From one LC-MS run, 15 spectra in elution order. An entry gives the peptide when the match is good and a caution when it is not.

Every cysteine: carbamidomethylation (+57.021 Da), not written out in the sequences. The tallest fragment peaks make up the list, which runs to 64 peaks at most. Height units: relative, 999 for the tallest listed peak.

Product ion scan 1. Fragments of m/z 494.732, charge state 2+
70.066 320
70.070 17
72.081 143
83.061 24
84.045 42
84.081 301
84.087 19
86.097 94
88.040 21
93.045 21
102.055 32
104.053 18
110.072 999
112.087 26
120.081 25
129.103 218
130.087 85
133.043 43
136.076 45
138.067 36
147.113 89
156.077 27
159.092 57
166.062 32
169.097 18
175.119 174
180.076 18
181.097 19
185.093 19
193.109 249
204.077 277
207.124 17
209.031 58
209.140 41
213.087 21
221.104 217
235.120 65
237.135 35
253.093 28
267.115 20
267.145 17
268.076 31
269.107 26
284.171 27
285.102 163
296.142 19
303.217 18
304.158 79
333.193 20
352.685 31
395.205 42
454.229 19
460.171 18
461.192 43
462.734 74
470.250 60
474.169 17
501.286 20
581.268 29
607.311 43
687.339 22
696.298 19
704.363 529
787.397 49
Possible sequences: no peptide assigned

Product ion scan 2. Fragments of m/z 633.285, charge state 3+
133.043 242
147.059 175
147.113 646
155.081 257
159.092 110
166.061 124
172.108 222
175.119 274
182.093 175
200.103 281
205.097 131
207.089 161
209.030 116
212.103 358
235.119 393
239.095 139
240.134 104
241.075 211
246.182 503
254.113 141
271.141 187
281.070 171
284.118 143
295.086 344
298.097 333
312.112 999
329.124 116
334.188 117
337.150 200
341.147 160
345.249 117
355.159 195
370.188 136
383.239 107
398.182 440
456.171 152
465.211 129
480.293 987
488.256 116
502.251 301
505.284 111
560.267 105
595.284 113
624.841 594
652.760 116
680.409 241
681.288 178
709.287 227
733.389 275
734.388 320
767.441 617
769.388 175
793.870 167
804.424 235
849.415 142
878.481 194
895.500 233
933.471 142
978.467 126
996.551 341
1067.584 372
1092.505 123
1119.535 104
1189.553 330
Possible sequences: unidentified
Seems to contain ions of: QAATQSSLPHVK, 2+, precursor 633.84. Ions: 147.113 y1, 200.103 b2, 246.182 y2, 271.141 b3, 383.239 y3, 480.293 y4, 680.409 y6, 767.441 y7, 895.500 y8, 996.551 y9, 1067.584 y10

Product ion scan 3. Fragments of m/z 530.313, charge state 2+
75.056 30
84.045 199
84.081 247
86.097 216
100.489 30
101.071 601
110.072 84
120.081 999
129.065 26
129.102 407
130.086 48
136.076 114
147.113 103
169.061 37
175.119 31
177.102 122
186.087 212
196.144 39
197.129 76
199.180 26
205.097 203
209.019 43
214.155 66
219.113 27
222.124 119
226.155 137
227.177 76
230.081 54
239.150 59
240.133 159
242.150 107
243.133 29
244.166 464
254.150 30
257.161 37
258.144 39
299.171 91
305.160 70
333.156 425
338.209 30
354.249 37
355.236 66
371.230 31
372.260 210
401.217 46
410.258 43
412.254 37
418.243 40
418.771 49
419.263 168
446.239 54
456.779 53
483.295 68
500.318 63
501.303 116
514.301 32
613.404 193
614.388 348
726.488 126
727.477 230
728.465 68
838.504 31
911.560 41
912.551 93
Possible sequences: no reliable match
Seems to contain ions of: FGQILQKPK, 2+, precursor 529.82. Ions: 147.113 y1, 205.097 b2, 244.166 y2, 333.156 b3, 372.260 y3, 446.239 b4, 500.318 y4, 613.404 y5, 726.488 y6

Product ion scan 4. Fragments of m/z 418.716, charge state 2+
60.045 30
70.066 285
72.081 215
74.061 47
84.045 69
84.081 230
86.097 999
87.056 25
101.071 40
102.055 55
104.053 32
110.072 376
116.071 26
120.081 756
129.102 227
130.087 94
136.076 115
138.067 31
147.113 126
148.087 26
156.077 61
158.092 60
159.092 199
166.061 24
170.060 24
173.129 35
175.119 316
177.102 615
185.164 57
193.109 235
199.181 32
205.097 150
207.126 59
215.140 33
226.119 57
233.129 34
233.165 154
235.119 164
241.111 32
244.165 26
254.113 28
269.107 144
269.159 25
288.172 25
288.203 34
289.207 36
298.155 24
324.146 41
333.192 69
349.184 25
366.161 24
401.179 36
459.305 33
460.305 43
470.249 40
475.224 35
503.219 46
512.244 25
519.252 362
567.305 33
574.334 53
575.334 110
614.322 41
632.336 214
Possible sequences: {"GFLTNER": "30%"}
Ions assigned: 175.119 y1, 519.252 y4, 632.336 y5, 205.097 b2, 158.092 y1-NH3, 401.179 y3-NH3, 614.322 y5-H2O, 177.102 a2, 215.140 int LT, 74.061 immonium T, 84.045 immonium E-H2O, 86.097 immonium L/I, 87.056 immonium N, 102.055 immonium E, 120.081 immonium F

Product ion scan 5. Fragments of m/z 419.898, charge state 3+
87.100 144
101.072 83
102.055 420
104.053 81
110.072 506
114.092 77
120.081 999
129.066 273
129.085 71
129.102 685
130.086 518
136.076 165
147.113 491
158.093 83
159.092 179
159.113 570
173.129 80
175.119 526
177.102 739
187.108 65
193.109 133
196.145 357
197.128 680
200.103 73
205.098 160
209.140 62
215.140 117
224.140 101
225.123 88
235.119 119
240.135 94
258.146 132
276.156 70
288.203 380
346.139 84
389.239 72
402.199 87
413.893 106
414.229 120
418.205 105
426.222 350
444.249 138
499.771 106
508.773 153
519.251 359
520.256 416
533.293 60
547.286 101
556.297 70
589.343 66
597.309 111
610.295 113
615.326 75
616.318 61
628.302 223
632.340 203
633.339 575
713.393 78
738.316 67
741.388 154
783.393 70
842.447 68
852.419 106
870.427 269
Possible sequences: {"QIELNRDLEK": "90%"}
Ions assigned: 147.113 y1, 276.156 y2, 389.239 y3, 444.249 y7^2, 508.773 y8^2, 556.297 b9^2, 129.102 y1-H2O, 130.086 y1-NH3, 258.146 y2-H2O, 499.771 y8-H2O^2, 224.140 b2-H2O, 225.123 b2-NH3, 852.419 b7-NH3, 426.222 b7-H2O^2, 547.286 b9-H2O^2, 101.072 a1, 413.893 precursor-H2O^3, 102.055 immonium E, 414.229 precursor-H2O^3+i

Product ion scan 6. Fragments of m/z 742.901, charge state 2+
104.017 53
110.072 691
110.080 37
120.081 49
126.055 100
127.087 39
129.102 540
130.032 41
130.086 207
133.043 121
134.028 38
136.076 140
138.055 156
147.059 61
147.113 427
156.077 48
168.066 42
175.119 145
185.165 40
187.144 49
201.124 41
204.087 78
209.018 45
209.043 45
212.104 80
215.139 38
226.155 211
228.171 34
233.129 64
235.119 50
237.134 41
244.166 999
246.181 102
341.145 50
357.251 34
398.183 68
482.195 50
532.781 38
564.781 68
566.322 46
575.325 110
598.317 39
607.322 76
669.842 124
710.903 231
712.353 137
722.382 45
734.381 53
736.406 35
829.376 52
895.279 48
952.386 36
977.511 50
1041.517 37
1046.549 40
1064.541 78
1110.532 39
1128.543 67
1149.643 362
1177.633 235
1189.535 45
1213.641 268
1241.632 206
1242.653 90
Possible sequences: {"LGYRKM[Oxidation]FESIPK": "70%"}
Ions assigned: 147.113 y1, 244.166 y2, 357.251 y3, 1041.517 b8, 1128.543 b9, 564.781 b9^2, 1241.632 b10, 669.842 b11^2, 129.102 y1-H2O, 130.086 y1-NH3, 226.155 y2-H2O, 977.511 y8-H2O, 1110.532 b9-H2O, 1177.633 b10-CH4SO, 1213.641 a10, 710.903 precursor-CH4SO^2, 734.381 precursor-NH3^2, 120.081 immonium F, 136.076 immonium Y

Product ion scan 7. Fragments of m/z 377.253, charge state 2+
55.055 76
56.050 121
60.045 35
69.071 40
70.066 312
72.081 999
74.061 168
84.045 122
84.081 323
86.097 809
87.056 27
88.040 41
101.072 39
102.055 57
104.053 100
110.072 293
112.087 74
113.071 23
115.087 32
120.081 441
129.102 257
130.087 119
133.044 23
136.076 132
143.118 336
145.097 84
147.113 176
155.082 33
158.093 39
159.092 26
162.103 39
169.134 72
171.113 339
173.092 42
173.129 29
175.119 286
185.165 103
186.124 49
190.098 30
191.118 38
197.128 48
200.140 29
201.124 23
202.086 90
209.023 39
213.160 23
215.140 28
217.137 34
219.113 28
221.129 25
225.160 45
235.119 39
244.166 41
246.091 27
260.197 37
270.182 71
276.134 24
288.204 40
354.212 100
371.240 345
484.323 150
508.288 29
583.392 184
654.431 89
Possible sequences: none found

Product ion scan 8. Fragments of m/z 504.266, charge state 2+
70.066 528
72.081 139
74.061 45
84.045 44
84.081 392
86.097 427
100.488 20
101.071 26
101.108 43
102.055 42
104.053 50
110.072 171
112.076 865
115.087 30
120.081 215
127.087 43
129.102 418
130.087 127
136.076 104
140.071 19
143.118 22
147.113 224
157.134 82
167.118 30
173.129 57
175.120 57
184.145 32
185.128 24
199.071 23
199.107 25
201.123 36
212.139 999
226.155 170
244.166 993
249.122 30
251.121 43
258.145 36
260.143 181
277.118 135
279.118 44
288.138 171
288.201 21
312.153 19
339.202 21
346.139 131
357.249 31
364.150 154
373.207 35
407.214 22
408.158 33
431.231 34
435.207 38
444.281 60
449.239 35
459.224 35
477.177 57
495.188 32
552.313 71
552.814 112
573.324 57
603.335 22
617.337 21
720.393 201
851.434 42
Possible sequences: no peptide assigned

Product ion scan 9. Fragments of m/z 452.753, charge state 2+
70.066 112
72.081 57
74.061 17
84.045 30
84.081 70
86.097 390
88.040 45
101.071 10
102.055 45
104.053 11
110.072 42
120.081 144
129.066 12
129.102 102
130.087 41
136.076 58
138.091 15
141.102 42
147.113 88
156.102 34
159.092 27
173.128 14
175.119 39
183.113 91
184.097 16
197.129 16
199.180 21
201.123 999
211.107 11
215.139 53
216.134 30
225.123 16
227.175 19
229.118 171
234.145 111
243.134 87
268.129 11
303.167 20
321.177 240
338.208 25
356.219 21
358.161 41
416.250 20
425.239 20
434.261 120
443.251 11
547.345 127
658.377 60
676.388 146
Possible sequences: {"EVELMRK": "35%"}
Ions assigned: 147.113 y1, 434.261 y3, 547.345 y4, 676.388 y5, 229.118 b2, 358.161 b3, 129.102 y1-H2O, 130.087 y1-NH3, 658.377 y5-H2O, 211.107 b2-H2O, 102.055 a1, 201.123 a2, 215.139 int EL-CO, 225.123 int EL-H2O, 243.134 int EL, 72.081 immonium V, 84.045 immonium E-H2O, 84.081 immonium K-NH3, 86.097 immonium L/I, 104.053 immonium M

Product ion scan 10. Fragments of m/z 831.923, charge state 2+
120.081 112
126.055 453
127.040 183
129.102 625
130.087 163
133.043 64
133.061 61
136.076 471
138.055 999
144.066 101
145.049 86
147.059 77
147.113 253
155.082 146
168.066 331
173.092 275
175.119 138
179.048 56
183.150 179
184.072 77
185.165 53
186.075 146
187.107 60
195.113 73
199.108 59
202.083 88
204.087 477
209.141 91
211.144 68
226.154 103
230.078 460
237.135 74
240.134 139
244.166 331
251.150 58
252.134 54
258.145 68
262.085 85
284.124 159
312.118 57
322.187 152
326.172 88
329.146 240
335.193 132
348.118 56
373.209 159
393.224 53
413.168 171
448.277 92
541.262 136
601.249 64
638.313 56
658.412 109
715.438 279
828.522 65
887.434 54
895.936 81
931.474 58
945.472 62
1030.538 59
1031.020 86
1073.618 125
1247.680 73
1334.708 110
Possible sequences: unknown

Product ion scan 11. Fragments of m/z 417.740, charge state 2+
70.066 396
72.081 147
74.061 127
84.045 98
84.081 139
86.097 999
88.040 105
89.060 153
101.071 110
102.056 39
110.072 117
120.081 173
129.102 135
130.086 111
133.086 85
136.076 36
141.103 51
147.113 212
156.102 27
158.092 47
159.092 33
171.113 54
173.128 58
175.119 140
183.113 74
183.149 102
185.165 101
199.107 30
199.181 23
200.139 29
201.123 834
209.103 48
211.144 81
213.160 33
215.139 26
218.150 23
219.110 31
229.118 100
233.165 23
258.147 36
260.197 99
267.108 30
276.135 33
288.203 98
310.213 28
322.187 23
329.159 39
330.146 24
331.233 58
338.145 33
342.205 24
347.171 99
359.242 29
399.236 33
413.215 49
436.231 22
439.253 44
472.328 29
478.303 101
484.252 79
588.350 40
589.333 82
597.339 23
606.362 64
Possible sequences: {"DLQFAIK": "85%"}
Ions assigned: 147.113 y1, 260.197 y2, 331.233 y3, 478.303 y4, 606.362 y5, 229.118 b2, 129.102 y1-H2O, 130.086 y1-NH3, 589.333 y5-NH3, 88.040 a1, 201.123 a2, 276.135 int QF, 347.171 int QFA, 84.045 immonium Q-NH3, 84.081 immonium K-NH3, 86.097 immonium L/I, 101.071 immonium Q, 120.081 immonium F

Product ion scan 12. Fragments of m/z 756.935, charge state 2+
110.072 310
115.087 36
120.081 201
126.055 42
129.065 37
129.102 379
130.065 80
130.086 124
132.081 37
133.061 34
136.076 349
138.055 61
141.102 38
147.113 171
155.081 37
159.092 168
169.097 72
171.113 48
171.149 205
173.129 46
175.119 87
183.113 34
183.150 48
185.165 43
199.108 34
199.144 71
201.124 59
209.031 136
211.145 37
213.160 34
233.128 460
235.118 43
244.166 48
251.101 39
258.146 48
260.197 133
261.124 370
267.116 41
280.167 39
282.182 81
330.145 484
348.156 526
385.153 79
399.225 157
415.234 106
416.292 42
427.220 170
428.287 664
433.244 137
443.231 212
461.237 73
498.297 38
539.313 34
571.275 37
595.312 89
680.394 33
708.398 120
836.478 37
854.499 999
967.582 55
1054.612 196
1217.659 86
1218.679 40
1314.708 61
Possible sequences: {"VVPYSIPSLEPAIK": "99%"}
Ions assigned: 147.113 y1, 260.197 y2, 428.287 y4, 854.499 y8, 967.582 y9, 1054.612 y10, 199.144 b2, 129.102 y1-H2O, 130.086 y1-NH3, 539.313 y5-H2O, 836.478 y8-H2O, 171.149 a2, 282.182 int PAI, 330.145 int PYS-H2O, 348.156 int PYS, 427.220 int PSLE, 461.237 int PYSI, 595.312 int PSLEPA, 136.076 immonium Y

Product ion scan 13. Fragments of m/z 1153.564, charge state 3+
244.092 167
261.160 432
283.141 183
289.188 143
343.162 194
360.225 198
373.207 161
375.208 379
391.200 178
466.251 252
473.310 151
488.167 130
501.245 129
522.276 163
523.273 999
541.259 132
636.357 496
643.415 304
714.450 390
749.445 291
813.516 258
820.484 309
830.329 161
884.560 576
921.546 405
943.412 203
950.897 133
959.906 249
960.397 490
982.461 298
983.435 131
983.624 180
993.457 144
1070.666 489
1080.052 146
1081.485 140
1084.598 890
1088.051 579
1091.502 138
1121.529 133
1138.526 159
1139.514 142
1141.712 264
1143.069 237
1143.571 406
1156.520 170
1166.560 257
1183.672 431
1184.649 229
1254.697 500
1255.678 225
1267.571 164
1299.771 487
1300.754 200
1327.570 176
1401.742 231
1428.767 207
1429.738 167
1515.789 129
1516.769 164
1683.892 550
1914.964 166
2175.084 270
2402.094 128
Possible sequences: {"LNEDEWGVNVQPYSGSPANFAVYTALLGPHGR": "99%"}
Ions assigned: 466.251 y4, 523.273 y5, 636.357 y6, 749.445 y7, 820.484 y8, 1084.598 y10, 1183.672 y11, 1254.697 y12, 1401.742 y13, 1515.789 y14, 1683.892 y16, 1914.964 y19, 2175.084 y21, 1088.051 y21^2, 1429.738 y27^2, 943.412 b8, 1156.520 b10, 1143.069 y22-H2O^2, 1143.571 y22-NH3^2, 1138.526 b10-H2O, 1139.514 b10-NH3, 1267.571 b11-NH3, 244.092 int NE, 283.141 int PAN, 501.245 int PANFA

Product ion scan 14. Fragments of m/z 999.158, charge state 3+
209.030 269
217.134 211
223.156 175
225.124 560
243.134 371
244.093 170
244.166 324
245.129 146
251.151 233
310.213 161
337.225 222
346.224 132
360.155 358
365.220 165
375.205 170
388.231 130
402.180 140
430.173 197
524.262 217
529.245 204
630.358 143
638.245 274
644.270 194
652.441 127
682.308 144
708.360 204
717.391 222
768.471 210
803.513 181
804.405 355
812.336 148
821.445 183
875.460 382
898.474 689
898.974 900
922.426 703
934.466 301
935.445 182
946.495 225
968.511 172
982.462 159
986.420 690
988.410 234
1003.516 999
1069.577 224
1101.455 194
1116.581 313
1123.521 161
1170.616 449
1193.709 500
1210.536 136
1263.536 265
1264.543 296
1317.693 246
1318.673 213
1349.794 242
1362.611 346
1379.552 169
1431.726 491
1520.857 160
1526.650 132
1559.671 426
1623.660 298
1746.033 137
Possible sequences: {"GADWVDPSDPAVIAENELLGAASSIEAAAR": "90%"}
Ions assigned: 388.231 y4, 630.358 y6, 717.391 y7, 875.460 y9, 946.495 y10, 1003.516 y11, 244.093 b3, 430.173 b4, 529.245 b5, 644.270 b6, 1210.536 b12, 402.180 a4
Likely co-fragmented peptide: EAPGPINFTTFLTLFGDR, 2+, precursor 998.51. Ions: 1069.577 y9, 1170.616 y10, 1317.693 y11, 1431.726 y12

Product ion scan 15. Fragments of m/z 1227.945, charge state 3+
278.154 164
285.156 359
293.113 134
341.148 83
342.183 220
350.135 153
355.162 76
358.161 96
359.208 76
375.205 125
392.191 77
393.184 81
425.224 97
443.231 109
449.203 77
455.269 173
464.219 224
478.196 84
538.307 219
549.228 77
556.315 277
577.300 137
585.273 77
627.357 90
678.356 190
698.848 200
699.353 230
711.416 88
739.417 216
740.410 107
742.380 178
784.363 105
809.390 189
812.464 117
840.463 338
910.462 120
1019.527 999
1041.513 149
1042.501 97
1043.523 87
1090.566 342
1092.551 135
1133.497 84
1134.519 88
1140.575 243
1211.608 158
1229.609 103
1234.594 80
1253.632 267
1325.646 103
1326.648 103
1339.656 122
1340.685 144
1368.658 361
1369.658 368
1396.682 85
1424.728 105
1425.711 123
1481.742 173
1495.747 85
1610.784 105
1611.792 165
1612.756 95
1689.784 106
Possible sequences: {"NGLPPFLTPQEMVAQGYEVEIDYAPIMTIADMK": "90%"}
Ions assigned: 278.154 y2, 393.184 y3, 464.219 y4, 577.300 y5, 678.356 y6, 809.390 y7, 1019.527 y9, 1090.566 y10, 1253.632 y11, 1368.658 y12, 1481.742 y13, 1610.784 y14, 285.156 b3, 739.417 b7, 840.463 b8, 1325.646 b12, 1424.728 b13, 711.416 a7, 812.464 a8, 293.113 int YE, 342.183 int PPF, 350.135 int GYE, 355.162 int PQE, 358.161 int EVE, 443.231 int PIMT, 449.203 int GYEV, 455.269 int LPPF, 478.196 int QGYE, 556.315 int PPFLT, 585.273 int PQEMV, 627.357 int PIMTIA, 1326.648 b12+i, 1369.658 y12+i, 1611.792 y14+i

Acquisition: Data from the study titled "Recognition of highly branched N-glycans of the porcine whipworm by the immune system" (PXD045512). This sample is of Trichuris suis origin. The study characterises N-glycans of the porcine whipworm Trichuris suis and tests their recognition by lectins, C-reactive protein and infected pig sera using a natural glycan microarray. The deposited LC-MS/MS run is a proteomic identification of a selected SDS-PAGE gel band from worm material. Proteins were cut into peptides with trypsin. What were the spectra measured on? Q Exactive.